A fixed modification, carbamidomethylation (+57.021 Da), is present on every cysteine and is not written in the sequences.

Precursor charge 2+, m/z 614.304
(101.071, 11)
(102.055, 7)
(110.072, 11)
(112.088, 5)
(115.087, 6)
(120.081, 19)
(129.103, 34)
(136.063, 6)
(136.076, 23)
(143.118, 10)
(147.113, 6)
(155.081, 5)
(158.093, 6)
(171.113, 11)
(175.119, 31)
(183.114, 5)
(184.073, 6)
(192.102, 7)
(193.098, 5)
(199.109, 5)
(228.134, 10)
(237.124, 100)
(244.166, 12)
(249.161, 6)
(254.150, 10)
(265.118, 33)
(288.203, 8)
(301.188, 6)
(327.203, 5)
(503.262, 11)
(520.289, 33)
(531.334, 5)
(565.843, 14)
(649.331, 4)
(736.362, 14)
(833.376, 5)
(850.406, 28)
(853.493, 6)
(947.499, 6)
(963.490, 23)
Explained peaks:
* 175.119 = y1+ +R
* 520.289 = y4+ +PTF
* 649.331 = y5+ +E
* 736.362 = y6+ +S
* 850.406 = y7+ +N
* 963.490 = y8+ +I
* 265.118 = b2+ +TY
* 158.093 = y1-NH3+
* 503.262 = y4-NH3+
* 833.376 = y7-NH3+
* 237.124 = a2+
* 171.113 = internal PT-CO
* 199.109 = internal PT
* 228.134 = internal IN
* 102.055 = immonium E
* 112.088 = immonium R-NH3
* 120.081 = immonium F
* 136.076 = immonium Y
Matches: {"TYINSEPTFR": "99%"}
Chemical formula: C55H82N14O18
Bond coverage: 6 of 9
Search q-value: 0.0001
Protein's organism: Neurospora crassa
Observed mass: 1226.593 Da
Stretches of unproven order: T1-Y2, P7-F9

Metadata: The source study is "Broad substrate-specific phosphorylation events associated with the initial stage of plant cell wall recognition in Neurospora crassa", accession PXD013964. Taxonomy: Neurospora crassa. Digestion: trypsin. The instrument used was Q Exactive.